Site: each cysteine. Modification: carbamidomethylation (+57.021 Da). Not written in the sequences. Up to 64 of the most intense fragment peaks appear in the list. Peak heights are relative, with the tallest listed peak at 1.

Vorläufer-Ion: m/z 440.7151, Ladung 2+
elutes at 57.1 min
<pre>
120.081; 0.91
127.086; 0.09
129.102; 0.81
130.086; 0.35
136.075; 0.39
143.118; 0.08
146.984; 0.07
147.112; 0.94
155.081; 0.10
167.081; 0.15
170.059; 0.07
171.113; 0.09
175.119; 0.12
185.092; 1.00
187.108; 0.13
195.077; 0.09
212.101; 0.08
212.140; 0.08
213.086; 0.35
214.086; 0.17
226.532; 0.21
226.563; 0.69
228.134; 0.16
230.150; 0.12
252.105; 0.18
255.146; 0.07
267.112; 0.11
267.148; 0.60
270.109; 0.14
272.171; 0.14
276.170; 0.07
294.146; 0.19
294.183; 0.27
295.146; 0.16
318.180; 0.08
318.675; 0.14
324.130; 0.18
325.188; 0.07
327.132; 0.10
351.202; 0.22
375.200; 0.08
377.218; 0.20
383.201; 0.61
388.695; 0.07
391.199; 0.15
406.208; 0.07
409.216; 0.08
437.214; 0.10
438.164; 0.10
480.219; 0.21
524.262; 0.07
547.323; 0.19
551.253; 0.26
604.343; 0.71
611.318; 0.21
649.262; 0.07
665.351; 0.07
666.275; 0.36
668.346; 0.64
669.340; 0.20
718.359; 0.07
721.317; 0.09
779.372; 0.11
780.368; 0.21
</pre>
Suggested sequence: DPGGLFM(ox)K [very high, 99%]
Mods: oxidation on M7 | Elemental formula: C39H61N9O12S | Theoretical neutral mass: 879.4160 Da | Precursor mass error: -0.4 ppm | Share of listed intensity explained: 56% | Bonds covered: 6 of 7 | Species: Fervidobacterium changbaicum | Order taken from the database: L5-F6
Peak labels: 120.081 is immonium F, 129.102 is y1-H2O, 130.086 is y1-NH3, 147.112 is y1, 185.092 is a2, 195.077 is b2-H2O, 212.101 is internal PGG, 213.086 is b2, 228.134 is internal GGL, 230.150 is y2-CH4SO, 270.109 is b3, 294.146 is y2, 318.180 is internal GLF, 325.188 is internal PGGL, 327.132 is b4, 351.202 is y7-CH4SO++, 375.200 is internal GGLF, 377.218 is y3-CH4SO, 383.201 is y7++, 547.323 is y5-CH4SO, 604.343 is y6-CH4SO, 611.318 is y5, 668.346 is y6

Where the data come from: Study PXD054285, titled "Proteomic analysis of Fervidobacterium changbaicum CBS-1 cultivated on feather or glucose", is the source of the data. The sample was prepared from Fervidobacterium changbaicum. The sample: strain: CBS-1; genome: CP026721. Proteins were cut into peptides with trypsin. The data come from Orbitrap Exploris 480.